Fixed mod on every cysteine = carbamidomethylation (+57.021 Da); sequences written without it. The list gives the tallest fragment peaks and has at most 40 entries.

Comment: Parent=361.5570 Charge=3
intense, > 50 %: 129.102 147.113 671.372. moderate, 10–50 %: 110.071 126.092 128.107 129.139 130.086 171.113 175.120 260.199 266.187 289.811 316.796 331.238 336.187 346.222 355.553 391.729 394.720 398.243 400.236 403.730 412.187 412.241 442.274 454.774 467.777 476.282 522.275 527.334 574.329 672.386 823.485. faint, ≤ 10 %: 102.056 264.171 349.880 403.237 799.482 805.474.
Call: [+42.0106]-LKKPDQAIK
Match probability: 99%
Runners-up: none
PTMs: acetylation on the N-terminus
Elemental formula: C49H87N13O14
Calculated monoisotopic mass: 1081.6495 Da
Precursor error: -0.3 ppm
Bond coverage: 6 of 8
Source protein: Acylamino-acid-releasing enzyme (APEH, P13798)
Annotation: 147.113 (y1); 260.199 (y2); 331.238 (y3); 574.329 (y5); 671.372 (y6); 336.187 (y6^2); 799.482 (y7); 400.236 (y7^2); 823.485 (b7); 412.241 (b7^2); 129.102 (y1-H2O); 130.086 (y1-NH3); 442.274 (y4-NH3); 391.729 (y7-NH3^2); 266.187 (b2-H2O); 805.474 (b7-H2O); 403.237 (b7-H2O^2); 403.730 (b7-NH3^2); 128.107 (a1); 355.553 (precursor-H2O^3); 412.187 (internal-PDQA)

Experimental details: The biological source of the sample is Homo sapiens. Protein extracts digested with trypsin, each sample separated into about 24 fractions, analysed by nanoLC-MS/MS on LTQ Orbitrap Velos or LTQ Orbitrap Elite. Protein cleavage by trypsin. Peptide fragmentation: HCD.